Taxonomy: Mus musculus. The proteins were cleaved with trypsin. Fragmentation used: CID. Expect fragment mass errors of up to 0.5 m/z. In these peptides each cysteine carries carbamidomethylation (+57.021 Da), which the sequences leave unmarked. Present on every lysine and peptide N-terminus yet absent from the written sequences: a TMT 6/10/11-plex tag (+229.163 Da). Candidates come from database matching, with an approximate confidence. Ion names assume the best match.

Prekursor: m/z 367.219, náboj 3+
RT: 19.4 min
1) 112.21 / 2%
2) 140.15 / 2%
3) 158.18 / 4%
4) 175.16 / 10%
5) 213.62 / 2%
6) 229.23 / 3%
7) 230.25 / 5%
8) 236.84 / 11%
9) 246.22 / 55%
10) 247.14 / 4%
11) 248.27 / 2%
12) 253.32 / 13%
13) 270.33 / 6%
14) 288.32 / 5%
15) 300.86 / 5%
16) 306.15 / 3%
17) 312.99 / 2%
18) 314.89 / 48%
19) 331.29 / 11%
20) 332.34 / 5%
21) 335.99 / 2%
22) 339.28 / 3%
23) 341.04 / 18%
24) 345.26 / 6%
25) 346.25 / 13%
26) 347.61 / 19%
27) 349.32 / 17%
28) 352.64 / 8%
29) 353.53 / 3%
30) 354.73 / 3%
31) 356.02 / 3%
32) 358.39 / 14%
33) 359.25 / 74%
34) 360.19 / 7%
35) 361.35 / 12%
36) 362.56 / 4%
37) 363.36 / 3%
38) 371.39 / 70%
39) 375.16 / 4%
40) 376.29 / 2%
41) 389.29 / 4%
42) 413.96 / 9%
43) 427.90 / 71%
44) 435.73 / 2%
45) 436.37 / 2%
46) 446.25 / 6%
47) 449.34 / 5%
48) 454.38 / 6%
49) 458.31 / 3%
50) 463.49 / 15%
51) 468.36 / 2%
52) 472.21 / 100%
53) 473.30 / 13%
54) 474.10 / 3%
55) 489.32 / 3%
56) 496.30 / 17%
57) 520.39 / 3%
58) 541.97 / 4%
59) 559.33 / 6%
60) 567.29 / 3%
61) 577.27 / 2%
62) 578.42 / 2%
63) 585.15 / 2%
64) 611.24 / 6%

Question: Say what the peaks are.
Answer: 175.16 -> y1; 236.84 -> y4²⁺; 246.22 -> y2; 314.89 -> y5²⁺ or b3²⁺; 331.29 -> a1; 359.25 -> b1; 360.19 -> b1 iso1; 361.35 -> parent-H2O³⁺; 371.39 -> y6²⁺; 375.16 -> y3; 427.90 -> b5²⁺; 463.49 -> b6²⁺; 472.21 -> y4; 473.30 -> y4 iso1

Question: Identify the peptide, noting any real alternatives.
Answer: ELRPEAR
Probability correct: 0.98

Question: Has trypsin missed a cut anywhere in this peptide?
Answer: There are none.